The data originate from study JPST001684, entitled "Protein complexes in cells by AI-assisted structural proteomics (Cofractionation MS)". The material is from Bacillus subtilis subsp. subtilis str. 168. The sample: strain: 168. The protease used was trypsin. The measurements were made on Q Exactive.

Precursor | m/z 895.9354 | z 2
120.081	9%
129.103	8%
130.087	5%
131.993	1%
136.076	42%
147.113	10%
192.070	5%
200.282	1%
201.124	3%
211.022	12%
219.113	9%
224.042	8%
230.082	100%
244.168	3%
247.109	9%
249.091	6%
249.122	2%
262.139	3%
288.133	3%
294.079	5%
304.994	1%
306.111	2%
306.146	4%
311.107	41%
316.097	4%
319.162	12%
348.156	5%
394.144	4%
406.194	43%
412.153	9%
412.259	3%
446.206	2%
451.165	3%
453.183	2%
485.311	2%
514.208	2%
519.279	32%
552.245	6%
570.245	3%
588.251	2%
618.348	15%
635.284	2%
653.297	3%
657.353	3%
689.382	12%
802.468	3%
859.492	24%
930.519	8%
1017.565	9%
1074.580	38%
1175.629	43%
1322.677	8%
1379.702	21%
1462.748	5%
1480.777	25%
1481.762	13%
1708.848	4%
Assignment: YM[+15.9949]TGFTGSAGLAVISGDK (high)
Molecular formula: C78H123N19O27S | Theoretical neutral mass: 1789.8557 Da | Precursor error: +0.3 ppm | Backbone bonds with an ion: 15 of 17 | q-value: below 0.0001 | Protein match: Uncharacterized peptidase YqhT (yqhT, P54518) | Organism: Bacillus subtilis | Stretches of unproven order: Y1-M2, G4-F5
Ions assigned: 120.081: F immonium, 129.103: y1-H2O+, 130.087: y1-NH3+, 136.076: Y immonium, 147.113: y1+, 201.124: internal IS, 247.109: b2-CH4SO+, 249.091: internal M[+15.9949]T, 249.122: internal FT, 262.139: y2+, 288.133: internal TGF-H2O, 306.111: internal M[+15.9949]TG, 306.146: internal TGF, 311.107: b2+, 319.162: y3+, 348.156: b3-CH4SO+, 394.144: b3-H2O+, 406.194: y4+, 412.153: b3+, 451.165: b4-H2O+, 453.183: internal M[+15.9949]TGF, 519.279: y5+, 552.245: b5-CH4SO+, 618.348: y6+, 653.297: b6-CH4SO+, 689.382: y7+, 802.468: y8+, 859.492: y9+, 930.519: y10+, 1017.565: y11+, 1074.580: y12+, 1175.629: y13+, 1379.702: y15+, 1462.748: y16-H2O+, 1480.777: y16+